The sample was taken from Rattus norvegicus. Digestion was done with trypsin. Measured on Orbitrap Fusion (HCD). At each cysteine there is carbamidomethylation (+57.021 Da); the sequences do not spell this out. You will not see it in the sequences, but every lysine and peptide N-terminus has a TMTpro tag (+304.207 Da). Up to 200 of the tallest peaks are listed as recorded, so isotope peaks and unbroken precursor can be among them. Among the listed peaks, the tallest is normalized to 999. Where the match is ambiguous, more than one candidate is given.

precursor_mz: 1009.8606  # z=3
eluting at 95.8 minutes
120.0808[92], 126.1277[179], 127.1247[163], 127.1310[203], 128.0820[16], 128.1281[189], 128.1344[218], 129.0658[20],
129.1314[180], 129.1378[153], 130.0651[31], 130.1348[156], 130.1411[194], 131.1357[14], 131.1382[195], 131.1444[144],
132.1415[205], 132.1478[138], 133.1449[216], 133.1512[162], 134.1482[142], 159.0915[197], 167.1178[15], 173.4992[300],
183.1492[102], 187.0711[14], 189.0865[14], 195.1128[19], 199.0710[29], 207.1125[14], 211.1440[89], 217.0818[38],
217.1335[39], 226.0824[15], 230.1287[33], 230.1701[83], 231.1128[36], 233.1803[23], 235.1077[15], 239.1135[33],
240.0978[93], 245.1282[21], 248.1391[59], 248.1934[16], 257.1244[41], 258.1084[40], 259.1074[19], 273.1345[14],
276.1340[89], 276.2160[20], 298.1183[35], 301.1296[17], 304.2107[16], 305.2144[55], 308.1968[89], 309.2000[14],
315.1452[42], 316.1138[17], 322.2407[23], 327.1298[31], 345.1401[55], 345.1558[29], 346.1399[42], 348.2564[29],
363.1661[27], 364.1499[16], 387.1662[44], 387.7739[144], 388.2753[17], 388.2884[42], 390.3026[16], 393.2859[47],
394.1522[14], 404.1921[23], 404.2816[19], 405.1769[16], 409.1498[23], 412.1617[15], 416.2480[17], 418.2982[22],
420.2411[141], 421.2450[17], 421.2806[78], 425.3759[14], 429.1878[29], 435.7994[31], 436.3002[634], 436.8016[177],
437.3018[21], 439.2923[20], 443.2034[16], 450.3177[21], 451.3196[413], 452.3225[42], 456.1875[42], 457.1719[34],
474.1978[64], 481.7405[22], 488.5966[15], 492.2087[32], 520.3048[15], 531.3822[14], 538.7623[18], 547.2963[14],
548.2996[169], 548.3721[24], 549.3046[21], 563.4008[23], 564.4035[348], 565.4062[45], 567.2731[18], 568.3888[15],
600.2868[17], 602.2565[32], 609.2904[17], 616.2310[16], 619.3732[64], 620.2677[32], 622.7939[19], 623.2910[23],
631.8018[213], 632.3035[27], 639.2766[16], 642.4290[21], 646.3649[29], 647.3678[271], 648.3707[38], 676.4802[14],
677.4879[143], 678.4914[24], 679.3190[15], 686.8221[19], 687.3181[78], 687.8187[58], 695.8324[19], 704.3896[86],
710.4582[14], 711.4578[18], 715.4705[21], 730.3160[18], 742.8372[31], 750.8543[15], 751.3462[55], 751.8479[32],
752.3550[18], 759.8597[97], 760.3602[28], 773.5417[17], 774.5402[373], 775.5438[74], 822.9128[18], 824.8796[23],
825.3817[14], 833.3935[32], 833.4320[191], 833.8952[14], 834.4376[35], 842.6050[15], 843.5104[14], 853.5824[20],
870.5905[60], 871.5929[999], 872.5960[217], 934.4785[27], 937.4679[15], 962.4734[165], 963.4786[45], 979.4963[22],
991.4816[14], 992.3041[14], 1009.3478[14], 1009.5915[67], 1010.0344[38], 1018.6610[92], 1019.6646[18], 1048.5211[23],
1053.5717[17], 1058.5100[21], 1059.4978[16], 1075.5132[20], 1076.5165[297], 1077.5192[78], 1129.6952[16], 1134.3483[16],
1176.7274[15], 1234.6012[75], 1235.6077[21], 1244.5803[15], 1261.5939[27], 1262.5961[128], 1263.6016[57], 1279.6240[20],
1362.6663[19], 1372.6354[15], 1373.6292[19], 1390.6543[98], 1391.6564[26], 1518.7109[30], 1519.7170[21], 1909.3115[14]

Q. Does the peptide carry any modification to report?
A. Nope.

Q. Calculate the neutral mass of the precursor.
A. The value is 3026.560 Da, the product of (m/z − 1.00728) and 3.

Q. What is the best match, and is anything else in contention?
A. DQVGEENWQQFSEQFPPLLK
Est. probability: 99%
Runners-up: none

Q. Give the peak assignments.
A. 120.08 -> imm. F, 126.13 -> tag reporter, 127.12 -> tag reporter, 127.13 -> tag reporter, 128.13 -> tag reporter, 128.13 -> tag reporter, 129.13 -> tag reporter, 129.14 -> tag reporter, 130.13 -> tag reporter, 130.14 -> tag reporter, 131.14 -> tag reporter, 131.14 -> tag reporter, 131.14 -> tag reporter, 132.14 -> tag reporter, 132.15 -> tag reporter, 133.14 -> tag reporter, 133.15 -> tag reporter, 134.15 -> tag reporter, 159.09 -> imm. W, 167.12 -> int. PP-CO, 183.15 -> int. PL-CO, 187.07 -> int. GE, 189.09 -> int. SE-CO, 195.11 -> int. PP, 199.07 -> int. SE-H2O, 207.11 -> int. FS-CO, 211.14 -> int. PL, 217.08 -> int. SE, 217.13 -> int. FP-CO, 235.11 -> int. FS, 240.10 -> int. EQ-H2O, 245.13 -> int. FP, 248.14 -> int. QF-CO, 257.12 -> int. QQ, 258.11 -> int. EQ, 273.13 -> int. NW-CO, 276.13 -> int. QF, 301.13 -> int. NW, 305.21 -> cleaved tag, 308.20 -> int. PPL, 309.20 -> int. PPL M+1, 315.15 -> int. WQ, 316.11 -> int. GEE, 327.13 -> int. SEQ-H2O, 345.14 -> int. SEQ, 345.16 -> int. QFS-H2O, 346.14 -> int. FSE-H2O, 363.17 -> int. QFS, 364.15 -> int. FSE, 387.17 -> int. EQF-H2O, 387.77 -> y4++, 388.28 -> y4++ M+1, 404.19 -> int. QQF, 405.18 -> int. EQF, 420.24 -> b1, 421.25 -> b1 M+1, 421.28 -> int. PPLL, 429.19 -> int. NWQ, 436.30 -> y5++, 436.80 -> y5++ M+1, 437.30 -> y5++ M+2, 443.20 -> int. WQQ, 451.32 -> y1, 452.32 -> y1 M+1, 492.21 -> int. QFSE, 520.30 -> a2, 548.30 -> b2, 549.30 -> b2 M+1, 564.40 -> y2, 565.41 -> y2 M+1, 619.37 -> a3, 647.37 -> b3, 648.37 -> b3 M+1, 677.49 -> y3, 678.49 -> y3 M+1, 704.39 -> b4, 774.54 -> y4, 775.54 -> y4 M+1, 833.43 -> b5, 834.44 -> b5 M+1, 871.59 -> y5, 872.60 -> y5 M+1, 934.48 -> a6, 962.47 -> b6, 963.48 -> b6 M+1, 1018.66 -> y6, 1019.66 -> y6 M+1, 1048.52 -> a7, 1058.51 -> b7-H2O, 1059.50 -> b7-NH3, 1076.52 -> b7, 1077.52 -> b7 M+1, 1129.70 -> y7-NH3, 1234.60 -> a8, 1235.61 -> a8 M+1, 1244.58 -> b8-H2O, 1262.60 -> b8, 1263.60 -> b8 M+1, 1362.67 -> a9, 1372.64 -> b9-H2O, 1373.63 -> b9-NH3, 1390.65 -> b9, 1391.66 -> b9 M+1, 1518.71 -> b10, 1519.72 -> b10 M+1

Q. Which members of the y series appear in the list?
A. y1, y2, y3, y4, y5 and y6.

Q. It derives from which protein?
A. Transportin 2 (Tnpo2, D3ZER6), residues 859 to 878.

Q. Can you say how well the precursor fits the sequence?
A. We calculate m/z 1009.8618, so the error is -1.2 ppm.